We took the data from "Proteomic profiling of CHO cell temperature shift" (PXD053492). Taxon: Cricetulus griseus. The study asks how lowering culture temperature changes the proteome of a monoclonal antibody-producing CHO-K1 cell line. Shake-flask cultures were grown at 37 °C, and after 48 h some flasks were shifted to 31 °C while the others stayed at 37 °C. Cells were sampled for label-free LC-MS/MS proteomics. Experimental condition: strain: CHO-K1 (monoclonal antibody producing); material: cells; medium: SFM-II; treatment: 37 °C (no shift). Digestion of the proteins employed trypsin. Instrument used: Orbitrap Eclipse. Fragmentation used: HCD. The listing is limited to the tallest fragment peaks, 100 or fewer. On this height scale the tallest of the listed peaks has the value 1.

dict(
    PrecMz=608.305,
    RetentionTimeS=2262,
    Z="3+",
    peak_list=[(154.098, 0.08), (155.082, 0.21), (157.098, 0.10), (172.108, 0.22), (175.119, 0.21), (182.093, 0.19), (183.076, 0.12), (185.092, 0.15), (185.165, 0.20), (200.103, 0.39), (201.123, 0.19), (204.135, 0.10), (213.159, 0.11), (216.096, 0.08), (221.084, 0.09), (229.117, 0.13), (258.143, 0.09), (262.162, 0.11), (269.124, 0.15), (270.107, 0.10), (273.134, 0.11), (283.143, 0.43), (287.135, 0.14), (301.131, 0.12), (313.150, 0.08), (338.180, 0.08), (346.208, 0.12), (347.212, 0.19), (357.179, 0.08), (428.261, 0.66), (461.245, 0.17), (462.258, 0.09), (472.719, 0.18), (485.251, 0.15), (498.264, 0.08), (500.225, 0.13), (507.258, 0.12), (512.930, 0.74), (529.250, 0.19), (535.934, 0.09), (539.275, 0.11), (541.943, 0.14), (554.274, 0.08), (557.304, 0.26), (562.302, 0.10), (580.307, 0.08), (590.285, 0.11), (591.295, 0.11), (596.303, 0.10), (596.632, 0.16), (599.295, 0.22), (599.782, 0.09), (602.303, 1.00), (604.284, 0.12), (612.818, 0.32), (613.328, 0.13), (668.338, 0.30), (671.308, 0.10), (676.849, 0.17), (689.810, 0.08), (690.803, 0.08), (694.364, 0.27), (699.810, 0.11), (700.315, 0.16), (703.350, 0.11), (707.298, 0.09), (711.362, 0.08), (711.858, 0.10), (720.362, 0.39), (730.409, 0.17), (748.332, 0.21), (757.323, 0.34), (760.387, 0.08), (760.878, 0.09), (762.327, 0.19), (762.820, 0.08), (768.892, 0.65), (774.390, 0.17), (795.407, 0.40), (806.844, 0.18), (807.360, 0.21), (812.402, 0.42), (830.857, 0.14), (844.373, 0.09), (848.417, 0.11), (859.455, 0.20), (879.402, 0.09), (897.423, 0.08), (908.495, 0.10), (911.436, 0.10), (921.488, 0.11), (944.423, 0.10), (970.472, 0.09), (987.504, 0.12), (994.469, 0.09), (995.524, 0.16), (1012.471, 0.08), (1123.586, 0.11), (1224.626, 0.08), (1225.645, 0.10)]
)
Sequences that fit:
  QASPSQTQSLTHEPVGR	0.99
Explained intensity: 52%
Bond coverage: 13 of 16
From protein: Shroom family member 3 (Shroom3, A0A8C2LYX9)
Position in protein: 1562-1578
Neutral mass: 1821.893 Da
Assignments:
157.098,internal VG
172.108,a2
175.119,y1
182.093,b2-H2O
183.076,b2-NH3
185.092,internal SP
200.103,b2
201.123,internal SL
216.096,internal SQ
269.124,b3-H2O
270.107,b3-NH3
287.135,b3
313.150,internal PSQ
428.261,y4
498.264,y9++
512.930,y14+++
541.943,y15+++
557.304,y5
562.302,y10++
602.303,prec-H2O+++
612.818,y11++
668.338,y12-NH3++
676.849,y12++
689.810,b13-NH3++
694.364,y6
700.315,b7
711.362,y13-H2O++
711.858,y13-NH3++
720.362,y13++
760.387,y14-NH3++
768.892,y14++
795.407,y7
812.402,y15++
908.495,y8
995.524,y9
1123.586,y10
1224.626,y11